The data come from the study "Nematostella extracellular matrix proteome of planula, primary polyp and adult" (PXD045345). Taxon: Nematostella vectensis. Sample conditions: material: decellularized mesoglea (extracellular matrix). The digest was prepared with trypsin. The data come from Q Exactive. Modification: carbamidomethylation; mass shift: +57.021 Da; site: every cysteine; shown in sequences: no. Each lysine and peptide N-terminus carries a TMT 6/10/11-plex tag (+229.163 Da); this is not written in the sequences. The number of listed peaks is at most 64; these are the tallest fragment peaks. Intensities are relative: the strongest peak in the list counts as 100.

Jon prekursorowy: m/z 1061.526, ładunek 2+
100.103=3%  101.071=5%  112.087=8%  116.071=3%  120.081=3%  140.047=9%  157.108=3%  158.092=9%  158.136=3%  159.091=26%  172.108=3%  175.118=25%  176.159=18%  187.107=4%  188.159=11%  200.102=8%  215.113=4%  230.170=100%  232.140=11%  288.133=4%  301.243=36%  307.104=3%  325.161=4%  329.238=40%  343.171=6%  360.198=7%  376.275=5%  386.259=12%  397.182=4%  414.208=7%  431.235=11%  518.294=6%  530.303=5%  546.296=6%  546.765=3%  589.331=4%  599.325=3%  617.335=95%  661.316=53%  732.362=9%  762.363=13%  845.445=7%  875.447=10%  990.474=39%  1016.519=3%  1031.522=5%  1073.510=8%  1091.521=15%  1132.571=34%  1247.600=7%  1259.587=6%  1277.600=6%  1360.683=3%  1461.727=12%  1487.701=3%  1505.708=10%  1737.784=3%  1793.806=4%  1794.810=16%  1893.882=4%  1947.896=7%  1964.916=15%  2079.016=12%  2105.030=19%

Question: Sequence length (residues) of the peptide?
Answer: 17 amino acid residues.

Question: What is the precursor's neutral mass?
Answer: Neutral mass = 2 × (m/z − 1.00728) = 2121.037 Da.

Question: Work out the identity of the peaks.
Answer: [(175.118, "y1 +R"), (232.140, "y2 +G"), (360.198, "y3 +Q"), (431.235, "y4 +A"), (530.303, "y5 +V"), (617.335, "y6 +S"), (732.362, "y7 +D"), (845.445, "y8 +L"), (1031.522, "y9 +W"), (1132.571, "y10 +T"), (1247.600, "y11 +D"), (1360.683, "y12 +L"), (1461.727, "y13 +T"), (1793.806, "y16 +GCD"), (329.238, "b1 +V"), (386.259, "b2 +G"), (661.316, "b4 +CD"), (762.363, "b5 +T"), (875.447, "b6 +L"), (990.474, "b7 +D"), (1091.521, "b8 +T"), (1277.600, "b9 +W"), (1505.708, "b11 +LD"), (157.108, "y1-18"), (158.092, "y1-17"), (215.113, "y2-17"), (343.171, "y3-17"), (414.208, "y4-17"), (599.325, "y6-18"), (1073.510, "b8-18"), (1259.587, "b9-18"), (1487.701, "b11-18"), (301.243, "a1"), (518.294, "a3"), (172.108, "int(AQ-28)"), (187.107, "int(SV)"), (200.102, "int(AQ)"), (288.133, "int(TW)"), (101.071, "imm Q"), (112.087, "imm R-17"), (159.091, "imm W"), (230.170, "cleaved tag")]

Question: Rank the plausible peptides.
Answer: VGCDTLDTWLDSVAQGR - 99%

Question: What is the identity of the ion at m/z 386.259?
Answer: Peak at m/z 386.259, assigned b2: the first 2 residues (VG), charge 1+.

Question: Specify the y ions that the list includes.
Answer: y1, y2, y3, y4, y5, y6, y7, y8, y9, y10, y11, y12, y13 and y16.

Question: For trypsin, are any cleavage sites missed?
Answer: None were missed.

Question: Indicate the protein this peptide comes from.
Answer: Dynein heavy chain, cytoplasmic (NEMVEDRAFT_v1g241316, A7RXA1), residues 4214 to 4230.